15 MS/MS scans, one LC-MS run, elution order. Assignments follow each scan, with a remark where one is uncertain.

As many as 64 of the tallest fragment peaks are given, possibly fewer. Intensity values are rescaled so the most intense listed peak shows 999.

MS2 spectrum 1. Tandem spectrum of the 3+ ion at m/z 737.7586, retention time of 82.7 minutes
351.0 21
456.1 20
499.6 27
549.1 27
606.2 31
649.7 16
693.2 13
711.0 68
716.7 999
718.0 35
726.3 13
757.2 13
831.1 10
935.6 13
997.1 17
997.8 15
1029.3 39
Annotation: b2 2+ 351.0; b4 2+ 456.1; b5 997.8; b5 2+ 499.6; b7 2+ 606.2
Rank 1: [TMT6plex]-IK[TMT6plex]PISVNSSQM[Oxidation]IYTR - likely, 80%

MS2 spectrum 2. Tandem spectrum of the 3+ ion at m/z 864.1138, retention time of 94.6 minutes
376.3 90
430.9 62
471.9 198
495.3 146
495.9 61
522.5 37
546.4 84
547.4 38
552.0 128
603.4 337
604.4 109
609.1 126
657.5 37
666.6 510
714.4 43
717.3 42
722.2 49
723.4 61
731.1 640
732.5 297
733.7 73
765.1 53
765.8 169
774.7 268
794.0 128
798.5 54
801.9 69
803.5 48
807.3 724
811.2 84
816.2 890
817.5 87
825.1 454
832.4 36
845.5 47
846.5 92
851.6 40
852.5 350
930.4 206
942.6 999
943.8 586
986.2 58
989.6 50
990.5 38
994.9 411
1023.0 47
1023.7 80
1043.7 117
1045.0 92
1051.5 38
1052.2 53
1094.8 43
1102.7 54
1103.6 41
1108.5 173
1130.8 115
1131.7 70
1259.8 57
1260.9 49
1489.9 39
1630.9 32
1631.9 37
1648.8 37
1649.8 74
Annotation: y1 376.3; y3 546.4; y4 603.4; y5 732.5; y6 845.5; y7 942.6; y7 2+ 471.9; y8 1043.7; y8 2+ 522.5; y9 1130.8; y10 1259.8; y17 2+ 1045.0; b4 723.4; b5 2+ 430.9; b6 989.6; b6 2+ 495.3; b7 1102.7; b7 2+ 552.0; b8 2+ 609.1; b9 2+ 666.6; b10 2+ 731.1; b11 2+ 774.7; b12 1648.8; b12 2+ 825.1; b14 2+ 930.4; b15 2+ 994.9; b16 2+ 1023.0; b17 2+ 1051.5; y5-H2O 714.4; b9-H2O 2+ 657.5; b12-H2O 2+ 816.2; b11-H2O 2+ or b11-NH3 2+ 765.8; y3 iso1 547.4; y4 iso1 604.4; y7 iso1 943.8; b6 iso1 990.5; b7 iso1 1103.6; y9 iso1 1131.7; y10 iso1 1260.9
Rank 1: [TMT6plex]-C[Carbamidomethyl]LYGHEINDESTPIEGGLK[TMT6plex] - confident, 99%
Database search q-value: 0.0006

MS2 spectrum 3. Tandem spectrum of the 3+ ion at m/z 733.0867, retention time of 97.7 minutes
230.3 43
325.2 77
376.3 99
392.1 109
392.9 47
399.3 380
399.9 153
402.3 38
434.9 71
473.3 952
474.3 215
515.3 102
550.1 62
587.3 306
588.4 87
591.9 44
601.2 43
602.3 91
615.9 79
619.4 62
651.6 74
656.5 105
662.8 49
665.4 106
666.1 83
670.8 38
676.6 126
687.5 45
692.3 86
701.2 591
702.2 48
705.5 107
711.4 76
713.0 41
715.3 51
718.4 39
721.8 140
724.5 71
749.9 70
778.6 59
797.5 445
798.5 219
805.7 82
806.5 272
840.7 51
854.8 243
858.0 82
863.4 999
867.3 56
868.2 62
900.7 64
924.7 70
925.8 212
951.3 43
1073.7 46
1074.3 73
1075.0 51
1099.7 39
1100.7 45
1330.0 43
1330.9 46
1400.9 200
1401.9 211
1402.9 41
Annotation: y1 376.3; y2 473.3; y3 587.3; y5 797.5; y5 2+ 399.3; y6 2+ 434.9; y16 3+ 676.6; b10 1099.7; b12 2+ 665.4; b13 1400.9; b13 2+ 701.2; b16 2+ 863.4; b11-H2O 2+ 591.9; b12-H2O 2+ 656.5; y2 iso1 474.3; y3 iso1 588.4; y5 iso1 798.5; b13 iso1 1401.9
Rank 1: VAPEEHPILLTEAPLNPK[TMT6plex] - confident, 99%
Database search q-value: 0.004 | Source protein: Actin 2 (PAPYR_5869, A0ABQ8UGT6)

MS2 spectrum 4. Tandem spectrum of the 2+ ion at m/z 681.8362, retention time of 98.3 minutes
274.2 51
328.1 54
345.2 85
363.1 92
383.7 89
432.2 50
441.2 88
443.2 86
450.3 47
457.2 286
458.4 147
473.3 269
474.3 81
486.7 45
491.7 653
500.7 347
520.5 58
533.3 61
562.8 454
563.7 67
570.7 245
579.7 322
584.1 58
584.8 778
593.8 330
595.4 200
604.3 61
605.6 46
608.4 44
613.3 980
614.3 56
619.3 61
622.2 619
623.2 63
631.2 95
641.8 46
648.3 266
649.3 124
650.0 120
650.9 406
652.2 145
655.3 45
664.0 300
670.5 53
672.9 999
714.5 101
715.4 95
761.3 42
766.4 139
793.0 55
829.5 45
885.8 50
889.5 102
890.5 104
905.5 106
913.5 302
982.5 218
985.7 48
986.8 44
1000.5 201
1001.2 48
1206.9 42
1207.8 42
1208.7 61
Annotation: y3 363.1; y4 450.3; y8 905.5; b3 595.4; b5 766.4; b5 2+ 383.7; b6 913.5; b6 2+ 457.2; b7 1000.5; b7 2+ 500.7; b8 2+ 593.8; b9 2+ 622.2; y3-H2O 345.2; y4-H2O 432.2; b7-H2O 982.5; precursor-H2O 2+ 672.9
Rank 1: [TMT6plex]-LDHGNFSWGT - confident, 99%
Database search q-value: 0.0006 | Source protein: 40S ribosomal protein S8 (PAPYR_8712, A0ABQ8UH82)

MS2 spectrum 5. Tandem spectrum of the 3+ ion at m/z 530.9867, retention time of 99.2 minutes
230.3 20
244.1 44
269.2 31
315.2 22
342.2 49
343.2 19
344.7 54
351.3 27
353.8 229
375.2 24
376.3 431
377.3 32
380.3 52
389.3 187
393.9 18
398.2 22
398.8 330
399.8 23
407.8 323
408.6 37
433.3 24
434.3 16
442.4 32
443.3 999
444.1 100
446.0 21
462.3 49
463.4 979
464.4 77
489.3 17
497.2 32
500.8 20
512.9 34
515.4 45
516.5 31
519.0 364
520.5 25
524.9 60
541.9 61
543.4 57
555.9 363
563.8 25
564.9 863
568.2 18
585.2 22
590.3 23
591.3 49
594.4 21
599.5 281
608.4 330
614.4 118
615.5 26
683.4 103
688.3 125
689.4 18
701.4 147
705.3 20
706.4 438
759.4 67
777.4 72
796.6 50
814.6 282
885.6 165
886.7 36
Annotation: y1 376.3; y2 463.4; y4 591.3; y5 706.4; y5 2+ 353.8; y6 777.4; y6 2+ 389.3; b3 543.4; b4 614.4; b5 701.4; b6 814.6; b6 2+ 407.8; b7 885.6; b7 2+ 443.3; b8 2+ 500.8; b10 2+ 564.9; b11 2+ 608.4; y5-H2O 688.3; y6-H2O 759.4; b5-H2O 683.4; b6-H2O 2+ 398.8; b10-H2O 2+ 555.9; b11-H2O 2+ 599.5; y1 iso1 377.3; y2 iso1 464.4; b4 iso1 615.5; y5-H2O iso1 689.4; b7 iso1 886.7
Rank 1: [TMT6plex]-LTVASLAN[Deamidated]GASK[TMT6plex] - confident, 99%
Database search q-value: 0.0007 | Source protein: Tenascin (PAPYR_951, A0ABQ8UT77)

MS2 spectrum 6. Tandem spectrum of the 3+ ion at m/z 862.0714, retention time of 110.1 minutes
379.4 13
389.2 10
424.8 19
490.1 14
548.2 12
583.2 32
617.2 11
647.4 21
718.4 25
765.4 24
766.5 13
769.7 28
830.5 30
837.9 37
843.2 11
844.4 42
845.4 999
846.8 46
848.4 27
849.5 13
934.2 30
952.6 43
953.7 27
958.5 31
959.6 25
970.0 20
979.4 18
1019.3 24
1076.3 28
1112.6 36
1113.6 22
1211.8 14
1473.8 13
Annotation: y5 647.4; y6 718.4; y8 952.6; y9 1112.6; b5 848.4; b6 979.4; b13 2+ 934.2; b15 2+ 1019.3; b5-H2O 830.5; b5 iso1 849.5; y8 iso1 953.7; y9 iso1 1113.6
Rank 1: [TMT6plex]-C[Carbamidomethyl]VQC[Carbamidomethyl]AMC[Carbamidomethyl]SFVC[Carbamidomethyl]PHAVIRPY - probable, 90%
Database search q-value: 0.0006

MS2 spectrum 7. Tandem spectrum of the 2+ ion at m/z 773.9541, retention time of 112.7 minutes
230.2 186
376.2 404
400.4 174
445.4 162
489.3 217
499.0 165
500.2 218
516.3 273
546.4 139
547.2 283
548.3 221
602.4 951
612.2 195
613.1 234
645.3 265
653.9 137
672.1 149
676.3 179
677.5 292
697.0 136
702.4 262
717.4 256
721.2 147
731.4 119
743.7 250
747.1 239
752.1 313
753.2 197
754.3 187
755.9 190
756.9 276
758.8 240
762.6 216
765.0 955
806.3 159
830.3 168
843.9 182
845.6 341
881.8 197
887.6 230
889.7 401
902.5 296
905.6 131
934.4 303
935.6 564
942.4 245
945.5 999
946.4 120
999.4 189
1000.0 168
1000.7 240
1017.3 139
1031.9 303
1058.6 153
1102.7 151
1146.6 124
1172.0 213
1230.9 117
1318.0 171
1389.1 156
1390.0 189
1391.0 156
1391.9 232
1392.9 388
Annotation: y1 376.2; y2 489.3; y3 602.4; y4 717.4; y5 845.6; y6 1031.9; y7 1102.7; b3 516.3; b4 702.4; b5 830.3; b6 945.5; b7 1058.6; precursor-H2O 2+ 765.0; b6 iso1 946.4
Rank 1: [TMT6plex]-SQAWQDLLK[TMT6plex] - confident, 99%
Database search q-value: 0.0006 | Source protein: RING-type domain-containing protein (PAPYR_2627, A0ABQ8UUW8)

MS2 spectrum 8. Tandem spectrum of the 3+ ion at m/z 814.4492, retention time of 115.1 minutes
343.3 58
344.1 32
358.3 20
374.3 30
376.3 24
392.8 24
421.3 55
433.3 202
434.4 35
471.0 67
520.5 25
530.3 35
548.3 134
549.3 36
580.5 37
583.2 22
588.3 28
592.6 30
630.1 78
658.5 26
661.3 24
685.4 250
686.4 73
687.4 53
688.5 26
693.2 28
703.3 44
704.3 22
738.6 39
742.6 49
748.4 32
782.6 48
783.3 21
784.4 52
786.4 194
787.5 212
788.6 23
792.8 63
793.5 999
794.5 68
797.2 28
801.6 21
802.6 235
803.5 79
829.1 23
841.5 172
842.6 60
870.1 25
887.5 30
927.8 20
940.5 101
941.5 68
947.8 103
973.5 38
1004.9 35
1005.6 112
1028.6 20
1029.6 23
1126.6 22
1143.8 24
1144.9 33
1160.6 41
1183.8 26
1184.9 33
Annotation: y1 376.3; y2 433.3; y3 548.3; y4 685.4; y6 841.5; y7 940.5; y9 1126.6; y10 1183.8; b5 802.6; b7 1028.6; b16 2+ 947.8; y1-H2O 358.3; y3-H2O 530.3; y2 iso1 434.4; y3 iso1 549.3; b5 iso1 803.5; y6 iso1 842.6; y7 iso1 941.5
Rank 1: [TMT6plex]-NM[Oxidation]IVVPEMVGSVVGVHN[Deamidated]GK[TMT6plex] - likely, 65% / [TMT6plex]-NMIVVPEM[Oxidation]VGSVVGVHN[Deamidated]GK[TMT6plex] - unlikely, 30%
Source protein: 40S ribosomal protein S15-3 (PAPYR_5395, A0ABQ8UHZ8)

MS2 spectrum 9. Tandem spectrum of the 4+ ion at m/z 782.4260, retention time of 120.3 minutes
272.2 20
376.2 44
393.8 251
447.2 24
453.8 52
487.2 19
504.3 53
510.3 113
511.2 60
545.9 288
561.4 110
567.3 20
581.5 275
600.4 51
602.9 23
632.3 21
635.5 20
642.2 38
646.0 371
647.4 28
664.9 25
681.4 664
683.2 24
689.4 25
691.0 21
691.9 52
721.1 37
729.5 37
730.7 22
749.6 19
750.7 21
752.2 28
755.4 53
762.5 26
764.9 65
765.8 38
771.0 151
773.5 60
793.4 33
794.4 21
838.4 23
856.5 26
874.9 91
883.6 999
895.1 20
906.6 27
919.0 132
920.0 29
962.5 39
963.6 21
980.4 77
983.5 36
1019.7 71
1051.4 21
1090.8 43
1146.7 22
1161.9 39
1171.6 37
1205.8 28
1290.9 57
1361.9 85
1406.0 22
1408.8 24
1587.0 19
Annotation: y1 376.2; y2 447.2; y3 504.3; y4 561.4; y5 632.3; y6 689.4; y7 2+ 393.8; y11 2+ 600.4; y12 2+ 664.9; y14 2+ 771.0; y16 2+ 883.6; y17 2+ 919.0; b7 793.4; b8 906.6; b9 1019.7; b9 2+ 510.3; b10 1090.8; b10 2+ 545.9; b11 2+ 581.5; b12 1290.9; b12 2+ 646.0; b13 1361.9; b13 2+ 681.4; b15 1587.0; b14-H2O 2+ 721.1; y16-H2O 2+ or y16-NH3 2+ 874.9; b7 iso1 794.4
Rank 1: [TMT6plex]-PALPAGGLLAAEAPQPDEPTSQPGAGGAK[TMT6plex] - confident, 99%
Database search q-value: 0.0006 | Source protein: Aladin (PAPYR_3242, A0ABQ8UN41)

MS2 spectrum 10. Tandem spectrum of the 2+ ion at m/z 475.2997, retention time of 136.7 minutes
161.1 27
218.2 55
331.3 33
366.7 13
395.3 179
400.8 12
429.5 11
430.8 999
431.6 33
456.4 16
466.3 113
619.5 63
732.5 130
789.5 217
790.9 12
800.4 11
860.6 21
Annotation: y2 161.1; y3 218.2; y4 331.3; b2 456.4; b3 619.5; b4 732.5; b5 789.5; b6 860.6; precursor-H2O 2+ 466.3
Rank 1: [TMT6plex]-LLYLGAA - confident, 99%
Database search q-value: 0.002 | Source protein: rRNA 2'-O-methyltransferase fibrillarin (PAPYR_3237, A0ABQ8UQ75)

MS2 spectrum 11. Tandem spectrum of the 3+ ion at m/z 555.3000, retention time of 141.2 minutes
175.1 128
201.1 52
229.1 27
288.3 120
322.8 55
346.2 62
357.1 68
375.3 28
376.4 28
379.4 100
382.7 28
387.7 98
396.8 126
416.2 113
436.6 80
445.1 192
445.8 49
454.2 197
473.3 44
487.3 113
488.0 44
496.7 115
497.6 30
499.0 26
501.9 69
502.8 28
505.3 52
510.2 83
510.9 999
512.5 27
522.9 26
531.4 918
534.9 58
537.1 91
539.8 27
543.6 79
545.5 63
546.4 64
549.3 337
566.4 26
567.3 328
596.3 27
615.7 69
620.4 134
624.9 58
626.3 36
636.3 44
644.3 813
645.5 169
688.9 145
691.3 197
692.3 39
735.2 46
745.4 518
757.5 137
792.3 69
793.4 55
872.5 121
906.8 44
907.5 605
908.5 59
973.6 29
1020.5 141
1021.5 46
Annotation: y1 175.1; y2 288.3; y3 416.2; y4 531.4; y5 644.3; y5 2+ 322.8; y6 757.5; y6 2+ 379.4; y7 872.5; y7 2+ 436.6; y8 973.6; y9 2+ 522.9; b3 505.3; b4 620.4; b5 691.3; b6 792.3; b6 2+ 396.8; b7 907.5; b7 2+ 454.2; b8 1020.5; b8 2+ 510.9; b9 2+ 567.3; b10 2+ 624.9; b11 2+ 688.9; b12 2+ 745.4; b6-H2O 2+ 387.7; y8 2+ or b3-H2O 487.3; precursor-H2O 3+ 549.3; y5 iso1 645.5; b5 iso1 692.3; b7 iso1 908.5; b8 iso1 1021.5
Rank 1: [TMT6plex]-AGFDATDILDQLR - confident, 99%
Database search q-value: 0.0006 | Source protein: T-complex protein 1 subunit eta (PAPYR_10108, A0ABQ8U6R9)

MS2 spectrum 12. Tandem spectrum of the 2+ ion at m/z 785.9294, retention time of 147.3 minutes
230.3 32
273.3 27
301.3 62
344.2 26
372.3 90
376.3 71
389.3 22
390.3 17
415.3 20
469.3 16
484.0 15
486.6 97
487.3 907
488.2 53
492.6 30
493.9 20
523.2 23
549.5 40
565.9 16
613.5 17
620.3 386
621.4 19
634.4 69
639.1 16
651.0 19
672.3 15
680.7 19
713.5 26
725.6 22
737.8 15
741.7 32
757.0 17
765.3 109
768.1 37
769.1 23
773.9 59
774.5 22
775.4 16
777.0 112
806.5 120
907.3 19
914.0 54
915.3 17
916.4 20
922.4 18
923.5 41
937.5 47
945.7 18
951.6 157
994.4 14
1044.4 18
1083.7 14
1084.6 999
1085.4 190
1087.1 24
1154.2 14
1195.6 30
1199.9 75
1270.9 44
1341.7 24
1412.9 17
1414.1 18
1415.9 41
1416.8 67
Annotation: y1 376.3; y3 620.3; y4 806.5; y5 937.5; y6 1084.6; b1 301.3; b2 372.3; b3 487.3; b4 634.4; b5 765.3; b6 951.6; b8 1195.6; a1 273.3; a2 344.2; a6 923.5; precursor-H2O 2+ 777.0; b3 iso1 488.2; y3 iso1 621.4
Rank 1: [TMT6plex]-AAN[Deamidated]FMWPFK[TMT6plex] - confident, 99%
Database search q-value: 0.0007 | Source protein: Multisubstrate pseudouridine synthase 7 (PAPYR_1242, A0ABQ8USG0)

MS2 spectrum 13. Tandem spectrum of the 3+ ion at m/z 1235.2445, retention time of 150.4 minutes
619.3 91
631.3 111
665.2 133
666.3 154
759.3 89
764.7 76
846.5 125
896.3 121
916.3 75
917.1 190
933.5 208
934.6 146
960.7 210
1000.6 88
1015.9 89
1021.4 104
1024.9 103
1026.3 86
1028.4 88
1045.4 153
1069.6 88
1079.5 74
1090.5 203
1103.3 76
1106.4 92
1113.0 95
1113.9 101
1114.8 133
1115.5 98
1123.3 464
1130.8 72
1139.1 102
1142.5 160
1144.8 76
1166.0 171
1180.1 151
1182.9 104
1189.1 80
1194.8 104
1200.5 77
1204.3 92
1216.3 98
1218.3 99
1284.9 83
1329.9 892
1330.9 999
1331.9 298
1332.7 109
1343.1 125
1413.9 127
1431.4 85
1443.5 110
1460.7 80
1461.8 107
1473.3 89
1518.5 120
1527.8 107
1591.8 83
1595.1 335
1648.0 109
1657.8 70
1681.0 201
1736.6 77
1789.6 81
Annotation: y6 631.3; y7 759.3; y8 846.5; y9 933.5; y14 1460.7; y18 2+ 917.1; y20 2+ 1024.9; b10 1045.4; b11 1142.5; b29 2+ 1473.3; b34 2+ 1736.6; y9-NH3 916.3; b10-NH3 1028.4; y13 or y26 2+ 1329.9; y9 iso1 934.6
Rank 1: YNSGTFGGNFPSLALESESVDAMPAEVSSQLTANGR - probable, 90%
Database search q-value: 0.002 | Source protein: Membrane-associated protein (PAPYR_1043, A0ABQ8UVC9)

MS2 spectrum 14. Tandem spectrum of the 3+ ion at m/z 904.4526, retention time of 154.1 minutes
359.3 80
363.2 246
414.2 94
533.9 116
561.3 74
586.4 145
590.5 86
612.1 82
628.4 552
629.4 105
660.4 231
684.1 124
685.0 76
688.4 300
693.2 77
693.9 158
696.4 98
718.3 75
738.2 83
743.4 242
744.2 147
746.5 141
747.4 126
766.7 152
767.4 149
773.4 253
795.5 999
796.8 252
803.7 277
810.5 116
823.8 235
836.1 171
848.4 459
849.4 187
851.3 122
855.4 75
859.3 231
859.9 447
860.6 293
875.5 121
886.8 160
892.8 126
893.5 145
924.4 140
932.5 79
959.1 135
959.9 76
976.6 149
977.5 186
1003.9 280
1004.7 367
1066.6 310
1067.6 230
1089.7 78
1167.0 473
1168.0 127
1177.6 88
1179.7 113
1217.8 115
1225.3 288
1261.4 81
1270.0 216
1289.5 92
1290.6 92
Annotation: y3 359.3; y6 628.4; y7 743.4; y9 1066.6; y9 2+ 533.9; y10 1179.7; y10 2+ 590.5; y16 2+ 959.1; b4 696.4; b5 795.5; b12 2+ 823.8; b18 2+ 1177.6; y6 iso1 629.4; y7 iso1 744.2; y9 iso1 1067.6
Rank 1: [TMT6plex]-YGVFVPQN[Deamidated]SYFLC[Carbamidomethyl]YDPATIAR - possible, 50% / [TMT6plex]-YGVFVPQ[Deamidated]NSYFLC[Carbamidomethyl]YDPATIAR - unlikely, 30%

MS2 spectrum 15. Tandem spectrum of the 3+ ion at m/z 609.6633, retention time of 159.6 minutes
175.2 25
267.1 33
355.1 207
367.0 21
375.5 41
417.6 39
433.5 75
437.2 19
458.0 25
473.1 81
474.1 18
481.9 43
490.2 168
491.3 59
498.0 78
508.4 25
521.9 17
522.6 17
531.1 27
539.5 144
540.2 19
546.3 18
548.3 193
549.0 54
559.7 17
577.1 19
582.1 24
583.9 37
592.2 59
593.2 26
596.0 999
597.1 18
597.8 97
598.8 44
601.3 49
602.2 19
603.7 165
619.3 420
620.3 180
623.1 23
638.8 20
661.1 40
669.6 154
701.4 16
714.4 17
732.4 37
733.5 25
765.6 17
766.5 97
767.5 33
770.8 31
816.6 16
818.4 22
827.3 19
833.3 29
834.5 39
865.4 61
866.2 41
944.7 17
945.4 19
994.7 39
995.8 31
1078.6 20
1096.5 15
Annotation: y1 175.2; y6 732.4; y6 2+ 367.0; y7 833.3; y8 2+ 481.9; b4 766.5; b5 865.4; b6 2+ 498.0; b7 2+ 548.3; b7-H2O 2+ 539.5; y4 or b2 490.2; b8-H2O 2+ or y10-H2O 2+ 596.0; y5 or b3 619.3; b9 2+ or y11 2+ 669.6; precursor-H2O 3+ 603.7; b4 iso1 767.5; b5 iso1 866.2
Rank 1: [TMT6plex]-LFEFVETLEN[Deamidated]SIR - probable, 95%
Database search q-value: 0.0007 | Source protein: Methionine aminopeptidase 2 (PAPYR_4890, A0ABQ8UIP8)

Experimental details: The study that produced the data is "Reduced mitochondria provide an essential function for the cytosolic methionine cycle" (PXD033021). Sample from Paratrimastix pyriformis. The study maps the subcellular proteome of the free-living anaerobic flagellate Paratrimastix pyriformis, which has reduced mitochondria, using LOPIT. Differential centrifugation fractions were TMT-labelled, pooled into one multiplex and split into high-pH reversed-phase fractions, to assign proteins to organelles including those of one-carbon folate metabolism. Experimental condition: material: cells; tmt channels: differential centrifugation subcellular fractions (LOPIT). Protease for the digest: trypsin. Data were collected with CID fragmentation on Orbitrap Fusion. Expect fragment mass errors of up to 0.5 m/z.